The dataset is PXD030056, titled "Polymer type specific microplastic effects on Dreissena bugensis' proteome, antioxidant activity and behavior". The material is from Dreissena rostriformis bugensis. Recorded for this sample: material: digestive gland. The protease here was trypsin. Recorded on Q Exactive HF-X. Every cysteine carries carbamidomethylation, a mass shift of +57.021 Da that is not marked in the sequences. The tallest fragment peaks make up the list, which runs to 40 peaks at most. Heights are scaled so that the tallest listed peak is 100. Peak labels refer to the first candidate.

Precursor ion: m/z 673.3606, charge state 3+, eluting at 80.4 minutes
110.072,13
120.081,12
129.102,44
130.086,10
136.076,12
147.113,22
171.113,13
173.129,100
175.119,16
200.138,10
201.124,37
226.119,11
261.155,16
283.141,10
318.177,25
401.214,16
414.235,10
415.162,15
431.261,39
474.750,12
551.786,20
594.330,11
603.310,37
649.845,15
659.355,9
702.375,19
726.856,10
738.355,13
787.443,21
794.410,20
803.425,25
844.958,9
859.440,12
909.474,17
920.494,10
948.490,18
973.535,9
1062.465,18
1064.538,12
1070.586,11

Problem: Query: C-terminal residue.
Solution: Lysine (K).

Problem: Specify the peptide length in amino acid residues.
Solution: Peptide length = 19 residues.

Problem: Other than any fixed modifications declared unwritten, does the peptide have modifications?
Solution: No.

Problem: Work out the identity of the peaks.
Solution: y1 at 147.113, y2 at 261.155, y3 at 318.177, y4 at 431.261, y6 at 603.310, y7 at 702.375, y8 at 803.425, y10 at 973.535, y11 at 1070.586, y15 2+ at 787.443, y16 2+ at 844.958, y17 2+ at 909.474, b2 at 201.124, b6 at 738.355, b8 at 948.490, b8 2+ at 474.750, b10 2+ at 551.786, b15 2+ at 794.410, y1-H2O at 129.102, y1-NH3 at 130.086, y4-NH3 at 414.235, b12-H2O 2+ at 649.845, a2 at 173.129, a8 at 920.494, int GI at 171.113, imm. H at 110.072

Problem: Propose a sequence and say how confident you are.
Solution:
- SLEDHRPLPGITVGDIGNK	99%

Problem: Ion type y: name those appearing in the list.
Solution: y1, y2, y3, y4, y6, y7, y8, y10, y11, y15, y16 and y17.

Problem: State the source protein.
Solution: Acyl-coenzyme A oxidase (DPMN_183113, A0A9D4DHL7, Dreissena polymorpha), residues 239 to 257.